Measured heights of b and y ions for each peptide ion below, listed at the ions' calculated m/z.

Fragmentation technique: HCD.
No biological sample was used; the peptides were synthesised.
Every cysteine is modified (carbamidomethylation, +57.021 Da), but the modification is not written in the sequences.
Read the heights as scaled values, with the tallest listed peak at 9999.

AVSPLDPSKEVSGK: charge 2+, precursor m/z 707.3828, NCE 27
1267.653 <72> (b13)
1243.653 <800> (y12)
1210.631 <139> (b12)
1156.621 <1429> (y11)
1123.599 <301> (b11)
1059.568 <380> (y10)
1024.531 <198> (b10)
946.484 <1152> (y9)
895.488 <33> (b9)
831.457 <3466> (y8)
767.393 <64> (b8)
734.404 <129> (y7)
671.864 <322> (y13(2+))
647.372 <70> (y6)
634.330 <19> (b13(2+))
622.330 <9999> (y12(2+))
583.309 <611> (b6)
578.814 <9340> (y11(2+))
562.303 <20> (b11(2+))
530.288 <225> (y10(2+))
519.277 <187> (y5)
512.769 <29> (b10(2+))
473.746 <212> (y9(2+))
468.282 <126> (b5)
416.232 <136> (y8(2+))
390.235 <343> (y4)
355.198 <113> (b4)
291.166 <709> (y3)
258.145 <895> (b3)
204.134 <365> (y2)
171.113 <1225> (b2)
147.113 <186> (y1)

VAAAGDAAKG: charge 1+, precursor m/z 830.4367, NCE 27
755.405 <5434> (b9)
660.331 <3816> (y8)
627.310 <9999> (b8)
589.294 <4211> (y7)
556.273 <7812> (b7)
518.257 <4887> (y6)
485.235 <5312> (b6)
461.235 <2243> (y5)
346.208 <4348> (y4)
275.171 <1966> (y3)
204.134 <2041> (y2)

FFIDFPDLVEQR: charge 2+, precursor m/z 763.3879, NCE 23
1378.700 <71> (y11)
1351.657 <41> (b11)
1231.632 <2895> (y10)
1223.598 <98> (b10)
1118.548 <4467> (y9)
1094.556 <287> (b9)
1003.521 <2473> (y8)
995.487 <192> (b8)
882.403 <73> (b7)
856.452 <9999> (y7)
767.376 <114> (b6)
759.400 <420> (y6)
689.854 <400> (y11(2+))
670.324 <2016> (b5)
644.373 <474> (y5)
616.320 <1483> (y10(2+))
559.777 <40> (y9(2+))
531.289 <559> (y4)
523.255 <2204> (b4)
502.264 <814> (y8(2+))
432.220 <1019> (y3)
428.730 <306> (y7(2+))
408.228 <990> (b3)
303.178 <377> (y2)
295.144 <5170> (b2)
175.119 <146> (y1)

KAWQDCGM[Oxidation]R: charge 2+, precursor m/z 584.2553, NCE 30
1039.408 <8241> (y8)
968.371 <9999> (y7)
782.292 <5827> (y6)
654.233 <7062> (y5)
629.304 <3479> (b5)
539.206 <4952> (y4)
484.689 <1908> (y7(2+))
386.219 <1469> (b3)
200.139 <3986> (b2)
175.119 <3539> (y1)

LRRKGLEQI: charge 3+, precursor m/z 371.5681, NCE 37
853.537 <456> (b7)
724.494 <190> (b6)
611.410 <846> (b5)
491.301 <3022> (b8(2+))
427.272 <9999> (b7(2+))
426.294 <1282> (b3)
362.751 <2546> (b6(2+))
306.209 <2644> (b5(2+))
277.698 <995> (b4(2+))
270.192 <573> (b2)
213.650 <492> (b3(2+))
132.102 <3488> (y1)

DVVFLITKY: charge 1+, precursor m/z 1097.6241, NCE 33
982.597 <89> (y8)
916.550 <79> (b8)
883.529 <263> (y7)
788.455 <598> (b7)
784.460 <622> (y6)
687.408 <1131> (b6)
637.392 <775> (y5)
574.324 <6035> (b5)
524.308 <1101> (y4)
461.239 <9999> (b4)
411.224 <1561> (y3)
314.171 <9120> (b3)
310.176 <1455> (y2)
215.103 <2170> (b2)

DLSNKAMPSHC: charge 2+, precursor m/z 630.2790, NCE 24
1081.510 <829> (b10)
1031.440 <1302> (y9)
944.451 <1739> (b9)
857.419 <207> (b8)
830.365 <907> (y7)
760.366 <5712> (b7)
702.270 <3857> (y6)
631.233 <2854> (y5)
629.325 <2197> (b6)
572.766 <3740> (y10(2+))
558.288 <1037> (b5)
541.258 <5410> (b10(2+))
516.224 <4826> (y9(2+))
500.192 <9999> (y4)
472.707 <1136> (y8(2+))
430.193 <426> (b4)
415.686 <171> (y7(2+))
403.139 <674> (y3)
316.150 <652> (b3)
316.107 <2639> (y2)
229.118 <1814> (b2)
179.048 <2727> (y1)

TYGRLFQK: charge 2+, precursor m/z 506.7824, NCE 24
911.510 <1095> (y7)
866.452 <9306> (b7)
748.446 <9999> (y6)
738.393 <5385> (b6)
591.325 <1198> (b5)
535.324 <436> (y4)
478.241 <840> (b4)
456.259 <3318> (y7(2+))
433.730 <1701> (b7(2+))
422.240 <931> (y3)
374.727 <1420> (y6(2+))
275.171 <1000> (y2)
265.118 <2683> (b2)
147.113 <5546> (y1)

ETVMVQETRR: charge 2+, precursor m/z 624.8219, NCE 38
1074.525 <1117> (b9)
919.478 <1969> (y7)
788.437 <1153> (y6)
689.369 <1395> (y5)
561.310 <863> (y4)
560.301 <2500> (y9(2+))
509.777 <1838> (y8(2+))
460.243 <1337> (y7(2+))
432.268 <1523> (y3)
394.722 <1086> (y6(2+))
330.166 <3745> (b3)
231.098 <3176> (b2)
175.119 <9999> (y1)

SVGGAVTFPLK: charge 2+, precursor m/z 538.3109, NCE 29
988.583 <40> (y10)
929.509 <18> (b10)
889.514 <9999> (y9)
832.493 <839> (y8)
775.471 <471> (y7)
719.372 <15> (b8)
704.434 <1214> (y6)
605.366 <1567> (y5)
572.304 <28> (b7)
504.318 <804> (y4)
494.795 <139> (y10(2+))
471.256 <85> (b6)
445.261 <49> (y9(2+))
416.750 <10> (y8(2+))
388.239 <30> (y7(2+))
372.188 <324> (b5)
357.250 <3008> (y3)
352.721 <68> (y6(2+))
301.151 <179> (b4)
260.197 <125> (y2)
244.129 <519> (b3)
187.108 <4209> (b2)
147.113 <323> (y1)

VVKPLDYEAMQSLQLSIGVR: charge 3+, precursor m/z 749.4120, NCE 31
1302.720 <471> (y12)
1274.645 <419> (b11)
1231.683 <581> (y11)
1146.586 <1698> (b10)
1100.642 <2961> (y10)
1015.546 <3383> (b9)
972.584 <7109> (y9)
944.509 <1938> (b8)
885.552 <3647> (y8)
815.466 <344> (b7)
772.468 <9999> (y7)
681.342 <1159> (b12(2+))
652.403 <1161> (b6)
644.409 <6684> (y6)
616.345 <300> (y11(2+))
531.325 <7270> (y5)
508.277 <1631> (b9(2+))
472.758 <392> (b8(2+))
444.293 <1946> (y4)
331.209 <3029> (y3)
274.187 <308> (y2)
199.144 <1622> (b2)
175.119 <3745> (y1)

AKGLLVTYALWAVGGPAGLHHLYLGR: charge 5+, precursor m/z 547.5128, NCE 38
1065.595 <1459> (y9)
1030.630 <1474> (b10)
917.545 <1175> (b9)
895.490 <4331> (y7)
759.420 <4306> (y15(2+))
758.431 <6723> (y6)
723.902 <3200> (y14(2+))
683.445 <1297> (b7)
674.368 <9999> (y13(2+))
645.857 <1949> (y12(2+))
621.372 <2910> (y5)
617.346 <4304> (y11(2+))
582.397 <1520> (b6)
568.820 <2597> (y10(2+))
533.301 <2722> (y9(2+))
508.288 <3457> (y4)
483.329 <1963> (b5)
448.248 <1731> (y7(2+))
411.900 <2038> (y11(3+))
379.719 <1317> (y6(2+))
345.224 <1445> (y3)
232.140 <780> (y2)
175.119 <2474> (y1)

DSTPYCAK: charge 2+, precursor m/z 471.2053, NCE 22
739.344 <1525> (y6)
638.297 <9999> (y5)
541.244 <172> (y4)
378.181 <192> (y3)
370.176 <1996> (y6(2+))
319.652 <2043> (y5(2+))
304.114 <325> (b3)
203.066 <738> (b2)
147.113 <120> (y1)